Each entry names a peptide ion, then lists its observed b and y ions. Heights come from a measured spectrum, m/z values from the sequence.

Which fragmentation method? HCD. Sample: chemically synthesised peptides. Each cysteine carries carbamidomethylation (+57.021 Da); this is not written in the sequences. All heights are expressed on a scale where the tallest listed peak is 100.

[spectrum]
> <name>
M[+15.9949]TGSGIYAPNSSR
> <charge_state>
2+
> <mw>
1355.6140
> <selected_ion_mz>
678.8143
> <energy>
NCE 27
* mz 175.119 intens 2 <y1>
* mz 249.090 intens 30 <b2>
* mz 262.151 intens 2 <y2>
* mz 306.112 intens 4 <b3>
* mz 349.183 intens 3 <y3>
* mz 393.144 intens 8 <b4>
* mz 450.165 intens 6 <b5>
* mz 463.226 intens 2 <y4>
* mz 554.773 intens 1 <y11 2+>
* mz 560.279 intens 67 <y5>
* mz 563.249 intens 10 <b6>
* mz 631.316 intens 46 <y6>
* mz 726.313 intens 4 <b7>
* mz 794.379 intens 100 <y7>
* mz 797.350 intens 4 <b8>
* mz 907.463 intens 13 <y8>
* mz 964.485 intens 36 <y9>
* mz 1051.517 intens 20 <y10>
* mz 1108.538 intens 37 <y11>
* mz 1209.586 intens 6 <y12>

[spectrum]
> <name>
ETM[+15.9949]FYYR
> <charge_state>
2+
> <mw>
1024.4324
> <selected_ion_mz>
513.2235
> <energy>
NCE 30
* mz 175.119 intens 20 <y1>
* mz 231.098 intens 4 <b2>
* mz 324.661 intens 1 <y4 2+>
* mz 338.182 intens 61 <y2>
* mz 378.133 intens 3 <b3>
* mz 398.178 intens 8 <y5 2+>
* mz 448.702 intens 5 <y6 2+>
* mz 501.246 intens 74 <y3>
* mz 648.314 intens 100 <y4>
* mz 795.349 intens 19 <y5>
* mz 896.397 intens 2 <y6>

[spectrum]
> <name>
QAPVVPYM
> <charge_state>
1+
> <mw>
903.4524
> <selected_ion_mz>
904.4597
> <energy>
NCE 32
* mz 200.103 intens 30 <b2>
* mz 297.156 intens 17 <b3>
* mz 313.122 intens 24 <y2>
* mz 396.224 intens 37 <b4>
* mz 410.174 intens 100 <y3>
* mz 495.293 intens 27 <b5>
* mz 509.243 intens 17 <y4>

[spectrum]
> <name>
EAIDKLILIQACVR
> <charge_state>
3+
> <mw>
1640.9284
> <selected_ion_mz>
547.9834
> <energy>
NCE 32
* mz 175.119 intens 8 <y1>
* mz 201.087 intens 5 <b2>
* mz 217.613 intens 2 <y3 2+>
* mz 253.131 intens 1 <y4 2+>
* mz 274.187 intens 5 <y2>
* mz 314.171 intens 1 <b3>
* mz 317.160 intens 2 <y5 2+>
* mz 373.703 intens 3 <y6 2+>
* mz 429.198 intens 1 <b4>
* mz 434.218 intens 15 <y3>
* mz 505.255 intens 60 <y4>
* mz 557.293 intens 2 <b5>
* mz 633.314 intens 100 <y5>
* mz 664.890 intens 2 <y11 2+>
* mz 670.377 intens 9 <b6>
* mz 721.432 intens 3 <y12 2+>
* mz 746.398 intens 33 <y6>
* mz 756.950 intens 1 <y13 2+>
* mz 783.461 intens 14 <b7>
* mz 859.482 intens 16 <y7>
* mz 896.545 intens 14 <b8>
* mz 972.566 intens 6 <y8>
* mz 1009.629 intens 2 <b9>
* mz 1085.650 intens 3 <y9>

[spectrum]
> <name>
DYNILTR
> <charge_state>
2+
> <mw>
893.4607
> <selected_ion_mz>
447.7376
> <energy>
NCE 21
* mz 175.119 intens 6 <y1>
* mz 251.671 intens 1 <y4 2+>
* mz 276.167 intens 23 <y2>
* mz 279.098 intens 32 <b2>
* mz 308.692 intens 3 <y5 2+>
* mz 389.251 intens 69 <y3>
* mz 393.140 intens 33 <b3>
* mz 502.335 intens 36 <y4>
* mz 506.225 intens 10 <b4>
* mz 616.378 intens 100 <y5>
* mz 619.309 intens 1 <b5>
* mz 720.356 intens 1 <b6>
* mz 779.441 intens 1 <y6>

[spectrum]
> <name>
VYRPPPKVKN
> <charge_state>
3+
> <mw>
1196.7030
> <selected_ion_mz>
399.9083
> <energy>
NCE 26
* mz 133.061 intens 12 <y1>
* mz 210.124 intens 5 <b3 2+>
* mz 258.650 intens 11 <b4 2+>
* mz 261.156 intens 12 <y2>
* mz 263.139 intens 4 <b2>
* mz 307.176 intens 9 <b5 2+>
* mz 360.224 intens 13 <y3>
* mz 390.242 intens 5 <y7 2+>
* mz 419.240 intens 23 <b3>
* mz 419.750 intens 5 <b7 2+>
* mz 468.293 intens 22 <y8 2+>
* mz 469.285 intens 6 <b8 2+>
* mz 488.319 intens 13 <y4>
* mz 516.293 intens 17 <b4>
* mz 533.332 intens 5 <b9 2+>
* mz 549.825 intens 100 <y9 2+>
* mz 585.372 intens 24 <y5>
* mz 682.425 intens 4 <y6>
* mz 779.477 intens 9 <y7>
* mz 838.493 intens 18 <b7>
* mz 937.562 intens 5 <b8>

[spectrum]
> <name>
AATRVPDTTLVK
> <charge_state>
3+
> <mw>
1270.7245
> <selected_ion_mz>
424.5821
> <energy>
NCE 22
* mz 143.081 intens 16 <b2>
* mz 147.113 intens 4 <y1>
* mz 180.136 intens 1 <y3 2+>
* mz 200.619 intens 2 <b4 2+>
* mz 230.660 intens 1 <y4 2+>
* mz 244.129 intens 1 <b3>
* mz 246.181 intens 3 <y2>
* mz 250.153 intens 3 <b5 2+>
* mz 281.184 intens 1 <y5 2+>
* mz 298.679 intens 1 <b6 2+>
* mz 356.193 intens 1 <b7 2+>
* mz 359.265 intens 2 <y3>
* mz 387.224 intens 12 <y7 2+>
* mz 400.230 intens 3 <b4>
* mz 406.717 intens 1 <b8 2+>
* mz 436.758 intens 1 <y8 2+>
* mz 457.241 intens 1 <b9 2+>
* mz 460.313 intens 4 <y4>
* mz 499.299 intens 6 <b5>
* mz 513.783 intens 1 <b10 2+>
* mz 514.809 intens 4 <y9 2+>
* mz 561.361 intens 6 <y5>
* mz 565.332 intens 100 <y10 2+>
* mz 600.851 intens 38 <y11 2+>
* mz 676.388 intens 3 <y6>
* mz 711.378 intens 1 <b7>
* mz 773.440 intens 4 <y7>
* mz 812.426 intens 1 <b8>
* mz 872.509 intens 1 <y8>
* mz 913.474 intens 1 <b9>
* mz 1026.558 intens 1 <b10>

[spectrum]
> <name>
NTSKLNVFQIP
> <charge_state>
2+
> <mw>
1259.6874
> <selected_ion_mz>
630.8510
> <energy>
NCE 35
* mz 116.071 intens 100 <y1>
* mz 216.098 intens 29 <b2>
* mz 229.155 intens 31 <y2>
* mz 603.350 intens 17 <y5>
* mz 658.352 intens 25 <b6>
* mz 757.420 intens 61 <b7>
* mz 904.489 intens 17 <b8>
* mz 1032.547 intens 14 <b9>

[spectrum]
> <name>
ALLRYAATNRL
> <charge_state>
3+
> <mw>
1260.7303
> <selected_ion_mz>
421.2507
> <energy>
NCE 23
* mz 132.102 intens 1 <y1>
* mz 185.128 intens 7 <b2>
* mz 227.660 intens 1 <b4 2+>
* mz 252.150 intens 1 <y4 2+>
* mz 287.669 intens 1 <y5 2+>
* mz 288.203 intens 1 <y2>
* mz 298.213 intens 1 <b3>
* mz 309.192 intens 1 <b5 2+>
* mz 344.711 intens 2 <b6 2+>
* mz 380.229 intens 1 <b7 2+>
* mz 402.246 intens 4 <y3>
* mz 454.314 intens 1 <b4>
* mz 482.770 intens 8 <y8 2+>
* mz 503.294 intens 10 <y4>
* mz 539.312 intens 100 <y9 2+>
* mz 565.825 intens 1 <b10 2+>
* mz 574.331 intens 9 <y5>
* mz 595.854 intens 16 <y10 2+>
* mz 617.377 intens 2 <b5>
* mz 645.368 intens 2 <y6>
* mz 688.414 intens 4 <b6>
* mz 759.451 intens 2 <b7>
* mz 808.431 intens 1 <y7>

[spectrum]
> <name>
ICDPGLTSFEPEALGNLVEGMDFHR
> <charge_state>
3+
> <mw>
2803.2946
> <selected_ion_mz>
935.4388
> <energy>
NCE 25
* mz 175.119 intens 5 <y1>
* mz 274.122 intens 38 <b2>
* mz 312.178 intens 2 <y2>
* mz 381.671 intens 2 <y6 2+>
* mz 389.149 intens 62 <b3>
* mz 446.193 intens 2 <y7 2+>
* mz 459.246 intens 5 <y3>
* mz 486.202 intens 1 <b4>
* mz 495.727 intens 2 <y8 2+>
* mz 543.223 intens 7 <b5>
* mz 552.269 intens 3 <y9 2+>
* mz 574.273 intens 5 <y4>
* mz 609.290 intens 3 <y10 2+>
* mz 637.801 intens 5 <y11 2+>
* mz 656.307 intens 27 <b6>
* mz 694.343 intens 3 <y12 2+>
* mz 705.314 intens 2 <y5>
* mz 729.862 intens 2 <y13 2+>
* mz 757.355 intens 13 <b7>
* mz 762.335 intens 15 <y6>
* mz 794.383 intens 2 <y14 2+>
* mz 842.909 intens 30 <y15 2+>
* mz 844.387 intens 18 <b8>
* mz 891.378 intens 21 <y7>
* mz 907.431 intens 8 <y16 2+>
* mz 980.965 intens 10 <y17 2+>
* mz 990.446 intens 16 <y8>
* mz 991.455 intens 10 <b9>
* mz 1024.481 intens 23 <y18 2+>
* mz 1075.005 intens 47 <y19 2+>
* mz 1103.530 intens 4 <y9>
* mz 1120.498 intens 11 <b10>
* mz 1131.547 intens 6 <y20 2+>
* mz 1160.057 intens 10 <y21 2+>
* mz 1208.584 intens 100 <y22 2+>
* mz 1217.551 intens 3 <b11>
* mz 1217.573 intens 3 <y10>
* mz 1266.097 intens 42 <y23 2+>
* mz 1274.595 intens 12 <y11>
* mz 1315.599 intens 1 <b24 2+>
* mz 1346.113 intens 4 <y24 2+>
* mz 1346.593 intens 5 <b12>
* mz 1387.679 intens 4 <y12>
* mz 1417.630 intens 2 <b13>
* mz 1458.716 intens 1 <y13>
* mz 1530.714 intens 1 <b14>
* mz 1587.736 intens 1 <b15>
* mz 1587.758 intens 1 <y14>
* mz 1684.811 intens 6 <y15>
* mz 1701.779 intens 1 <b16>
* mz 1813.854 intens 1 <y16>
* mz 1814.863 intens 1 <b17>

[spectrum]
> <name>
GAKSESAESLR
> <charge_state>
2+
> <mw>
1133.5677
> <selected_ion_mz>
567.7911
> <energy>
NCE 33
* mz 129.066 intens 4 <b2>
* mz 175.119 intens 36 <y1>
* mz 257.161 intens 5 <b3>
* mz 288.203 intens 6 <y2>
* mz 344.193 intens 12 <b4>
* mz 375.235 intens 9 <y3>
* mz 473.235 intens 5 <b5>
* mz 503.762 intens 34 <y9 2+>
* mz 539.280 intens 8 <y10 2+>
* mz 575.315 intens 9 <y5>
* mz 662.347 intens 31 <y6>
* mz 791.389 intens 42 <y7>
* mz 878.421 intens 100 <y8>
* mz 960.463 intens 4 <b10>

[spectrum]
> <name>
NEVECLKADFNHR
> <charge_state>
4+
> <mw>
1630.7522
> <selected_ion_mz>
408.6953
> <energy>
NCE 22
* mz 156.593 intens 2 <y2 2+>
* mz 175.119 intens 3 <y1>
* mz 213.614 intens 1 <y3 2+>
* mz 244.093 intens 16 <b2>
* mz 287.148 intens 13 <y4 2+>
* mz 296.488 intens 6 <y7 3+>
* mz 312.178 intens 5 <y2>
* mz 334.182 intens 6 <y8 3+>
* mz 343.161 intens 2 <b3>
* mz 344.662 intens 2 <y5 2+>
* mz 380.180 intens 12 <y6 2+>
* mz 387.526 intens 21 <y9 3+>
* mz 426.221 intens 5 <y3>
* mz 430.540 intens 88 <y10 3+>
* mz 444.228 intens 8 <y7 2+>
* mz 463.563 intens 100 <y11 3+>
* mz 500.770 intens 12 <y8 2+>
* mz 506.577 intens 3 <y12 3+>
* mz 573.289 intens 3 <y4>
* mz 580.785 intens 44 <y9 2+>
* mz 645.306 intens 32 <y10 2+>
* mz 688.316 intens 2 <y5>
* mz 694.841 intens 1 <y11 2+>
* mz 759.353 intens 3 <y6>
* mz 759.362 intens 3 <y12 2+>
* mz 887.448 intens 1 <y7>